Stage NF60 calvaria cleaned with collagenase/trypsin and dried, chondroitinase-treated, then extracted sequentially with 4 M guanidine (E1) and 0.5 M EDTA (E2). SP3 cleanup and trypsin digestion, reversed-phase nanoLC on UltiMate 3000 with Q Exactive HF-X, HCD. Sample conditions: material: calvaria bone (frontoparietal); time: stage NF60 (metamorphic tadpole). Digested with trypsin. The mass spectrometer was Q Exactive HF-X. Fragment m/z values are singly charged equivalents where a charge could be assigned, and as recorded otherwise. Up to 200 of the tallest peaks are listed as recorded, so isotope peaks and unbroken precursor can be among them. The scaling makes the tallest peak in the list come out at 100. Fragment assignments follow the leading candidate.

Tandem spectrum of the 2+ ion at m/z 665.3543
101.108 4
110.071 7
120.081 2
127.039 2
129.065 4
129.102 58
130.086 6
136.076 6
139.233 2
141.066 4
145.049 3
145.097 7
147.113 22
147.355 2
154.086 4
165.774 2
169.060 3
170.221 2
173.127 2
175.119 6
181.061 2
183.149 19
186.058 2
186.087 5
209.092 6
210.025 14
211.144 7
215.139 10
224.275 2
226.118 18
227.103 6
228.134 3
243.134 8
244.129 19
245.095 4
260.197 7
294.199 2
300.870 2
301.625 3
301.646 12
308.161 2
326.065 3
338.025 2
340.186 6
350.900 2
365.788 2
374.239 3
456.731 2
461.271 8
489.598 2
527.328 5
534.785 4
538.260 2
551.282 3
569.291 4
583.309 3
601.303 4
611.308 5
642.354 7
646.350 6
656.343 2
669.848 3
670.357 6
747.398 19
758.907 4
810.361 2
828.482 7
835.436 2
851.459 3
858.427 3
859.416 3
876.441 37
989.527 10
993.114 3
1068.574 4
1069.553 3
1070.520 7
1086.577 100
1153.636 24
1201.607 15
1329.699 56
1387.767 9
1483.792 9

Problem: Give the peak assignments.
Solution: 147.113 = y(1) +K | 260.197 = y(2) +L | 374.239 = y(3) +N | 461.271 = y(4) +S | 646.350 = y(6) +NA | 747.398 = y(7) +T | 876.441 = y(8) +E | 989.527 = y(9) +L | 1086.577 = y(10) +P | 1201.607 = y(11) +D | 601.303 = y(11) 2+ | 244.129 = b(2) +KD | 583.309 = b(5) +PLE | 129.102 = y(1)-H2O | 130.086 = y(1)-NH3 | 858.427 = y(8)-H2O | 859.416 = y(8)-NH3 | 1068.574 = y(10)-H2O | 1069.553 = y(10)-NH3 | 534.785 = y(10)-H2O 2+ | 226.118 = b(2)-H2O | 227.103 = b(2)-NH3 | 101.108 = a(1) | 656.343 = precursor-H2O 2+ | 1329.699 = precursor | 183.149 = internal-PL-CO | 186.087 = internal-NA | 211.144 = internal-PL | 215.139 = internal-LE-CO | 228.134 = internal-NL | 243.134 = internal-LE | 340.186 = internal-PLE

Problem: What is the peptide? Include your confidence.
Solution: {"KDPLETNASNLK": "secure"}

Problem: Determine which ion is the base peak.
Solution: The peak at m/z 1086.577 belongs to y(10), i.e. the last 10 residues (PLETNASNLK), charge 1+.